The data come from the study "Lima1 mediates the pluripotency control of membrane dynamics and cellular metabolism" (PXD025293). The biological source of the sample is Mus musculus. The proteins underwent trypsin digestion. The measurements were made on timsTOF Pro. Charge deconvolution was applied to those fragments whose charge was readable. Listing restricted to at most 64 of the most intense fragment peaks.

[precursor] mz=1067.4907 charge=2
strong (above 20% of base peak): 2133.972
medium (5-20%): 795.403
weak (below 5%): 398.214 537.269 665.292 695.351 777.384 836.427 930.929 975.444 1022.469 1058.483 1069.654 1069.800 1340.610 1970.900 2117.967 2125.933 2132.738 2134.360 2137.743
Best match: YPYLWLC(+57.02)YN(+0.98)GEIYNHK - 75% / none of these - 25%
Neutral mass: 2132.967 Da
Identified fragments:
| m/z | ion |
|---|---|
| 398.214 | y3+ |
| 537.269 | b4+ |
| 836.427 | b6+ |
| 975.444 | y8+ |
| 1058.483 | precursor-H2O++ |
| 1970.900 | y15+ |
| 2133.972 | precursor+ |